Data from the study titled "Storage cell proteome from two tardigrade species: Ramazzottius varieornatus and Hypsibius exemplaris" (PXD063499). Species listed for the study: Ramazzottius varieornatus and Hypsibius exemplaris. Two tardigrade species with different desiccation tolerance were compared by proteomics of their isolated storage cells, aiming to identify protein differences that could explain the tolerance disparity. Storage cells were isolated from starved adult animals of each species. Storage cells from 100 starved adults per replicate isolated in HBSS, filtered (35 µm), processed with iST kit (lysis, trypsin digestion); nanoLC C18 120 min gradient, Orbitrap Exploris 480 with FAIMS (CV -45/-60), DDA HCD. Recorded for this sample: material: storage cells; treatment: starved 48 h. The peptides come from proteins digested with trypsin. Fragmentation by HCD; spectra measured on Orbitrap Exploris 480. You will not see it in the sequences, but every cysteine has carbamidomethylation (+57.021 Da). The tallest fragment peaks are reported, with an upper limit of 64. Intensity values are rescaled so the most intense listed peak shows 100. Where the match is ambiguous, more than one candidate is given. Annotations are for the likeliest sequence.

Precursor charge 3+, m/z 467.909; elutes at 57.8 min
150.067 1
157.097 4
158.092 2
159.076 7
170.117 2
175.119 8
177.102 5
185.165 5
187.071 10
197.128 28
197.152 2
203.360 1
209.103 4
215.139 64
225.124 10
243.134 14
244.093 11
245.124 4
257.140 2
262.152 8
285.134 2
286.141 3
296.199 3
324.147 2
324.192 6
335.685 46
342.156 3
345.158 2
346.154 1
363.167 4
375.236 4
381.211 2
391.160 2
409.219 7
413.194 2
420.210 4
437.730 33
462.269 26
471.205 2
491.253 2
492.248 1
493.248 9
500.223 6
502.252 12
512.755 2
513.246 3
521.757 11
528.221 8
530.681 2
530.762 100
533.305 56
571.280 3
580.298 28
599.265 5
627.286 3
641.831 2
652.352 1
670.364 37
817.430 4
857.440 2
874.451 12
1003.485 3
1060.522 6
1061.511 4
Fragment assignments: 175.119 y1 +R; 262.152 y2 +S; 375.236 y3 +I; 462.269 y4 +S; 533.305 y5 +A; 670.364 y6 +H; 335.685 y6++; 817.430 y7 +F; 409.219 y7++; 874.451 y8 +G; 437.730 y8++; 502.252 y9++ +E; 1060.522 y10 +G; 530.762 y10++; 580.298 y11++ +V; 243.134 b2 +EL; 158.092 y1-NH3; 245.124 y2-NH3; 652.352 y6-H2O; 493.248 y9-H2O++; 521.757 y10-H2O++; 225.124 b2-H2O; 324.192 b3-H2O; 381.211 b4-H2O; 215.139 a2; 157.097 int VG; 159.076 int AS; 187.071 int GE; 209.103 int HA; 244.093 int GEG; 257.140 int FH-CO; 285.134 int FH; 286.141 int VGE; 342.156 int GFH; 391.160 int GEGF; 413.194 int GFHA
Candidate sequences:
  ELVGEGFHASISR (99%)
Elemental formula: C61H96N18O20
Calculated mass: 1400.7048 Da
Matched intensity: 84%
Cleavages seen: 11 of 12
Protein: CAHS4 (RvY_00868-1, A0A1D1UP25)
Position in protein: 64-76